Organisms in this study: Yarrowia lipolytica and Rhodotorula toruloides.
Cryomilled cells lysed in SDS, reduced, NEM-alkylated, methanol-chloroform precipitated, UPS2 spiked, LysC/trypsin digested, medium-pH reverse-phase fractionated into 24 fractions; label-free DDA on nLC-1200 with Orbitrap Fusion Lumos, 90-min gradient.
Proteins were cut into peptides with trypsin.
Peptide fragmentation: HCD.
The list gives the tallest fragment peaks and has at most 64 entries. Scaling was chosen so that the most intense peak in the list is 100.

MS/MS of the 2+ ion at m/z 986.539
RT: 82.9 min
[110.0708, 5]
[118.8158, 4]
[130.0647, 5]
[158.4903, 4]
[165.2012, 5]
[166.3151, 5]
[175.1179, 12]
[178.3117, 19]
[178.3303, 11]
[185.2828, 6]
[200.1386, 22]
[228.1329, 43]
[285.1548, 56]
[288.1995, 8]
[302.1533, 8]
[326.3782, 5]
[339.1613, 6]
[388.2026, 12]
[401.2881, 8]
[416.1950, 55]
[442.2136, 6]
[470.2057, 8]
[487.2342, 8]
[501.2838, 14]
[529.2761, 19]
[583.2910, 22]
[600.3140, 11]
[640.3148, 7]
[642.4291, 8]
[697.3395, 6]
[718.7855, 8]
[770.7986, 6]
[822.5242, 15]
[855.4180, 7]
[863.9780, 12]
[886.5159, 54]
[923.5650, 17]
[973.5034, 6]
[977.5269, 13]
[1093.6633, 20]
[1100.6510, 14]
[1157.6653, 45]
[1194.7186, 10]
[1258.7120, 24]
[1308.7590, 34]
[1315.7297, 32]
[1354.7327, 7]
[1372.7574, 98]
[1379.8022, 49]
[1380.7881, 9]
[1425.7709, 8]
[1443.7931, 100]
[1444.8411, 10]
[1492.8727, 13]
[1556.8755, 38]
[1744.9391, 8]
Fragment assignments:
y(1) 175.1179
y(2) 288.1995
y(3) 401.2881
y(5) 642.4291
y(7) 886.5159
y(9) 1100.6510
y(10) 1157.6653
y(11) 1258.7120
y(12) 1315.7297
y(13) 1372.7574
y(14) 1443.7931
y(15) 1556.8755
y(17) 1744.9391
b(2) 228.1329
b(3) 285.1548
b(4) 416.1950
b(5) 529.2761
b(6) 600.3140
y(8)-CH4SO 923.5650
y(10)-CH4SO 1093.6633
y(11)-CH4SO 1194.7186
y(13)-CH4SO 1308.7590
y(13)-H2O 1354.7327
y(14)-CH4SO 1379.8022
y(14)-H2O 1425.7709
y(15)-CH4SO 1492.8727
b(6)-NH3 583.2910
b(7)-NH3 640.3148
a(2) 200.1386
a(4) 388.2026
a(5) 501.2838
precursor-H2O^2 977.5269
internal-IGM 302.1533
Suggested sequence: NIGMIAGGTGITPM[Oxidation]LQIIR
Est. probability: 99%
Could also be: none in contention
PTMs: oxidation on M14; Theoretical neutral mass: 1971.0645 Da; Explained intensity: 84%; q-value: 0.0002; Residues whose order the peaks leave open: N1-I2, I11-T12, P13-M14, L15-Q16